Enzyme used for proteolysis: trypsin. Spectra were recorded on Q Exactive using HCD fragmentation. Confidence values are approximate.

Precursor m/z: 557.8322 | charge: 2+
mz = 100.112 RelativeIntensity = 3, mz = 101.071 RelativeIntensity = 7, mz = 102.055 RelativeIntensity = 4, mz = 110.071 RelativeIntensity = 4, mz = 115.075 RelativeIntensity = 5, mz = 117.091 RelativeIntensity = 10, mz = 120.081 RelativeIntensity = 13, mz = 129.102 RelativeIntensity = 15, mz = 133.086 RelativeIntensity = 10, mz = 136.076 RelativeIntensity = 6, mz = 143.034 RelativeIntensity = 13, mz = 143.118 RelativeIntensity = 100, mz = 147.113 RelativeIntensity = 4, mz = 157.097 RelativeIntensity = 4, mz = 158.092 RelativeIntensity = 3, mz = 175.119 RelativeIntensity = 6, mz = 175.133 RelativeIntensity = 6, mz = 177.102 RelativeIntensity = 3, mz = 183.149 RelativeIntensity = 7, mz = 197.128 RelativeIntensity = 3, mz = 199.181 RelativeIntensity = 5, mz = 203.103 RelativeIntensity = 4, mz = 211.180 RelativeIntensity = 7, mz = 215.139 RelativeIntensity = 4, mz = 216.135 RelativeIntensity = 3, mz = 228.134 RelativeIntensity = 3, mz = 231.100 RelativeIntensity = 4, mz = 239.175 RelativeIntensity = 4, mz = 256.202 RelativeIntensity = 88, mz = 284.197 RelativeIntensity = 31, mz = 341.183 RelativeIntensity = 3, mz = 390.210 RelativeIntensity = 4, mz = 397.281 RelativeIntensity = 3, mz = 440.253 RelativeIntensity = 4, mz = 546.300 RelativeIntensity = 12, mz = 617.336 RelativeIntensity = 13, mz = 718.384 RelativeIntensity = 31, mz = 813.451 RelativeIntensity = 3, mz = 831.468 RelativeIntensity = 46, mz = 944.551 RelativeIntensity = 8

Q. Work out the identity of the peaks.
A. {"a1": 143.12, "a2": 256.20, "y9": 831.47, "b2": 284.20, "y8": 718.38, "internal-GV-CO": 129.10, "y7": 617.34, "y6": 546.30, "y10": 944.55, "y1": 175.12, "y4": 390.21, "internal-GV": 157.10, "internal-LT": 215.14, "internal-LT-H2O": 197.13, "y9-H2O": 813.45, "y1-NH3": 158.09, "b3": 397.28, "internal-AGV": 228.13}

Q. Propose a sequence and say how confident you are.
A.
- (cam)-LLLTAGVSAGR (confidence 85%)

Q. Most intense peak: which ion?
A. m/z 143.118 is labelled a1, which refers to the first residue (L), charge 1+, minus CO.